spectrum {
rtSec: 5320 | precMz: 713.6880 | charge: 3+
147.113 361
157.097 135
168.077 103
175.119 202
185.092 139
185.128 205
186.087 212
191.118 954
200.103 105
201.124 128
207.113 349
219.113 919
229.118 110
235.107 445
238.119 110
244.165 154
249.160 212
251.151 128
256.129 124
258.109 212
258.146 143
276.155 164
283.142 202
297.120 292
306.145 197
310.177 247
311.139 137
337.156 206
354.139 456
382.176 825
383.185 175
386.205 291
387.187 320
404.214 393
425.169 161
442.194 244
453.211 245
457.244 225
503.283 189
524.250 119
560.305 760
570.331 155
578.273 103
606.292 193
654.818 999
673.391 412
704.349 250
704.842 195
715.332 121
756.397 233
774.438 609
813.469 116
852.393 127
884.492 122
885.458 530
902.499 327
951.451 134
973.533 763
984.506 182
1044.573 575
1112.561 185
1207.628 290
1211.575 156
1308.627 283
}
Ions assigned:
- 175.12: y(1)
- 578.27: y(5)
- 715.33: y(6)
- 852.39: y(7)
- 951.45: y(8)
- 1211.58: y(10)
- 606.29: y(10)^2
- 1308.63: y(11)
- 654.82: y(11)^2
- 249.16: a(2)
Call: LYPSAADIPPYVHHGTMNR
Assignment confidence: 0.90
Other possibilities: none found
Chemical formula: C96H143N27O27S
Mass error: +2.5 ppm
Bonds covered: 7 of 18
Protein: TAil-Anchored Protein (taap-1, Q21525)
Residues: 98-116
Measured neutral mass: 2138.042 Da

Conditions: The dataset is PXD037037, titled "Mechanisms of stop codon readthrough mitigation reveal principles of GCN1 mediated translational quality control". Species listed for the study: Caenorhabditis elegans and Homo sapiens. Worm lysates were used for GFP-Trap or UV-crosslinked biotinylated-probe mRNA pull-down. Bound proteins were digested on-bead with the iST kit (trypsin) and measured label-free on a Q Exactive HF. Digestion of the proteins employed trypsin. Spectra were acquired by HCD fragmentation; the instrument was Q Exactive HF.